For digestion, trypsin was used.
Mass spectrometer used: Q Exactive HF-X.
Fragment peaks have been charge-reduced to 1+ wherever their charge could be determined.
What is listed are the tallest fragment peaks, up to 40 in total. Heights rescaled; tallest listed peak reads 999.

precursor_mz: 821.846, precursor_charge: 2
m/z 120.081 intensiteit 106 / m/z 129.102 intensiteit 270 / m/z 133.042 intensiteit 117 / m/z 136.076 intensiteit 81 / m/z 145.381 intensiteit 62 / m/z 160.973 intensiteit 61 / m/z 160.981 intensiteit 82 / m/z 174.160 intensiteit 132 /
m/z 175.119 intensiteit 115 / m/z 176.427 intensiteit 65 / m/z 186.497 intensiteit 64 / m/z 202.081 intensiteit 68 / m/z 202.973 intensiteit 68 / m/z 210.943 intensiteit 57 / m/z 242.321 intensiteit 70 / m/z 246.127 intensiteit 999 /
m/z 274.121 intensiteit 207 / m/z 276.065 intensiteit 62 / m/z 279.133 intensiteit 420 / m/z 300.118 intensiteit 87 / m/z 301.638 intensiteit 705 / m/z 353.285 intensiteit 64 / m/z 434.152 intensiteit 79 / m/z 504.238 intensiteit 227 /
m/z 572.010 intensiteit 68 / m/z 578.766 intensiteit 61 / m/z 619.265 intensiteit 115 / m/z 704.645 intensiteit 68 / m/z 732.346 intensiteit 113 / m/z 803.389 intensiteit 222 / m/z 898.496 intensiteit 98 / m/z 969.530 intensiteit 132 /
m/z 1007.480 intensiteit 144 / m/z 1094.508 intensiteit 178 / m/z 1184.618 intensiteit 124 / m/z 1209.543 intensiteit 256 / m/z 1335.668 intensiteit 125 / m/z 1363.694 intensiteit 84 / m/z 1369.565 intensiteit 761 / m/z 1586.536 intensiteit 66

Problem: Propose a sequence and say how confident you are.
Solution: C(cam)IC(cam)DSGFALDAEER
ID confidence: 0.99

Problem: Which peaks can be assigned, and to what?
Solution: y1 at 175.12 | y4 at 504.24 | y5 at 619.27 | y6 at 732.35 | y7 at 803.39 | y9 at 1007.48 | y10 at 1094.51 | y11 at 1209.54 | y12 at 1369.57 | b2 at 274.12 | b3 at 434.15 | a1 at 133.04 | a2 at 246.13 | int. C(cam)D at 276.07 | immonium F at 120.08